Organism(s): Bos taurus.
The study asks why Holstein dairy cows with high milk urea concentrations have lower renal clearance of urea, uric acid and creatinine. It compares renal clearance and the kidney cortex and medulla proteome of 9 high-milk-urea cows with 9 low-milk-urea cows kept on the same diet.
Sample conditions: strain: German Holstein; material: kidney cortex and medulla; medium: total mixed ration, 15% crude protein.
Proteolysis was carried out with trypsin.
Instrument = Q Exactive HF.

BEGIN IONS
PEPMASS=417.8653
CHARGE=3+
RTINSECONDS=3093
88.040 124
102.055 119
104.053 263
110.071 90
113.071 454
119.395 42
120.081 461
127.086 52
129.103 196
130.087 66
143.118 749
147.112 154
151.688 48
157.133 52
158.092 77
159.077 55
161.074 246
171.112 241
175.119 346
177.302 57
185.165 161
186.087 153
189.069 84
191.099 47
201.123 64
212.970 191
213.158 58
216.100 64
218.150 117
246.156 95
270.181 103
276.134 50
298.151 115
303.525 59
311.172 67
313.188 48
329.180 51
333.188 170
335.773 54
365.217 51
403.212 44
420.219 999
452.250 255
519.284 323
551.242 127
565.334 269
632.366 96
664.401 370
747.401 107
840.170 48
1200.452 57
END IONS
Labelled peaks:
- y1, 175.119
- y2, 246.156
- y3, 333.188
- y4, 420.219
- y5, 519.284
- y6, 632.366
- y7, 747.401
- b2, 189.069
- y1-NH3, 158.092
- a2, 161.074
- internal GGA, 186.087
- D immonium, 88.040
- M immonium, 104.053
Possible peptides:
1. GMGGAMDLVSSAR 0.99
PTMs: none | Chemical formula: C49H86N16O18S2 | Monoisotopic mass: 1250.5747 Da | Error: -0.5 ppm | Share of listed intensity explained: 37% | Backbone bonds with an ion: 8 of 12 | Taxon: Bos taurus | Precursor neutral mass: 1250.574 Da